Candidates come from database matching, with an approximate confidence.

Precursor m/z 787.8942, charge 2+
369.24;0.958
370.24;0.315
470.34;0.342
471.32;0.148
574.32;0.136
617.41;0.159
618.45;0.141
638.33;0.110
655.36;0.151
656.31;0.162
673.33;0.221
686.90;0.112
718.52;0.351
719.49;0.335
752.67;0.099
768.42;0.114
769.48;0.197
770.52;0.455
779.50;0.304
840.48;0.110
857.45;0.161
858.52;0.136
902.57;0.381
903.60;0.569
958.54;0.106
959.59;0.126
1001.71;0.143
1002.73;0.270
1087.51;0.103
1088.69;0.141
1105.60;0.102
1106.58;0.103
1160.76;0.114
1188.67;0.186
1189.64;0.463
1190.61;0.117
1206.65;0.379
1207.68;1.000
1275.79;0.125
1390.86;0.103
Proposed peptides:
1) NADDGTVLATFTPPR (confident, 99%)
Modified residues: none; Mass error: +0.1 ppm; Intensity explained: 56%; Bonds covered: 6 of 14; Source protein: Stress-induced protein (DEJ46_30370, A0A5P2AYQ3); Location: 105-119; Protein's organism: Streptomyces venezuelae; Neutral mass: 1573.774 Da; Order not shown by the fragments: N1-T6, L8-A9, P13-R15
Peak labels: y3 369.24, y3 isotope 370.24, y4 470.34, y4 isotope 471.32, b6 574.32, y5 617.41, b7-H2O 655.36, b7-NH3 656.31, b7 673.33, y6 718.52, b8-H2O 768.42, b8-NH3 769.48, b9-NH3 840.48, b9 857.45, y8 902.57, b10 958.54, y9 1001.71, b11-H2O 1087.51, b11 1105.60, b12-H2O 1188.67, b12-NH3 1189.64, b12-NH3 isotope 1190.61, b12 1206.65

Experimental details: This one is from Streptomyces venezuelae. Conditions of this sample: strain: NRRL B-65442; material: mycelium from agar colonies; time: 5 days; mixed channels: wild type and mtrA deletion, each on MYM agar and R2YE agar; genome: NZ_CP018074.1. The digesting enzyme was trypsin. Recorded with CID fragmentation (instrument: Orbitrap Eclipse). Fragment tolerance: 0.5 m/z.